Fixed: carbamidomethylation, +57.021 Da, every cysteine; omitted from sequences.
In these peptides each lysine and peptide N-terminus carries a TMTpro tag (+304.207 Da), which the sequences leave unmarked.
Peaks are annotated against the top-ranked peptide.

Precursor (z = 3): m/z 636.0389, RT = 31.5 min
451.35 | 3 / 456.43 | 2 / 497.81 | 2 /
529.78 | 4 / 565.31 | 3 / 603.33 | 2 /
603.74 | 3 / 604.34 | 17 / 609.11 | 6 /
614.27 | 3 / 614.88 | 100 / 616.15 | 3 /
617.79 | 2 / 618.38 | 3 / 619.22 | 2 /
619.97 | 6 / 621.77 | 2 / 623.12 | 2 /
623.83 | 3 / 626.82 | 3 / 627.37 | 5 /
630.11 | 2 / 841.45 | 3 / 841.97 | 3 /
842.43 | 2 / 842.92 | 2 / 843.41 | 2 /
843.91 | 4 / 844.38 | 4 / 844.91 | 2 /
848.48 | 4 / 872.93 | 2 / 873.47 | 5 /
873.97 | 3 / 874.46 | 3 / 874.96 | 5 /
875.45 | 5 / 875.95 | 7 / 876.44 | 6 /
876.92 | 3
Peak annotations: 451.35: y1+ +K, 565.31: y2+ +N, 848.48: y4+ +PW
Possible sequences:
* KSSM(+15.99)PWNK: 90%
Elemental formula: C67[13C]21H143N15[15N]6O22S; Precursor error: -0.8 ppm; Explained intensity: 4%; Backbone bonds with an ion: 3 of 7; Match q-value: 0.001; Protein's organism: Homo sapiens; Measured neutral mass: 1905.095 Da; Order not fixed by the main ion series: K1-M4, P5-W6

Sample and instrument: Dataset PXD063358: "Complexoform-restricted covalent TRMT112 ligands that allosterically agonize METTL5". Source organism: Homo sapiens. Ramos cells treated with competitors (50 µM, 3 h) then alkyne probes (10 µM, 1 h); lysate click-conjugated to biotin-azide, streptavidin-enriched, on-bead trypsin digest, TMT labelled, fractionated; C18 nanoLC, Orbitrap MS3-based TMT quantification. The sample: strain: Ramos; material: cells; extract: streptavidin enrichment of probe-labelled proteins (protein-directed ABPP); method: TMT multiplex, MS3, Orbitrap; multiplexed conditions: DMSO or competitors FWG-1A, FWG-1B, FWG-2A, FWG-2B (50 µM, 3 h) followed by alkyne probes FWG-3A, FWG-3B, FWG-4A, FWG-4B (10 µM, 1 h); fraction: 10. Proteins were digested with trypsin. Fragmentation mode: CID. Low-resolution MS/MS; allow 0.5 m/z on fragment masses.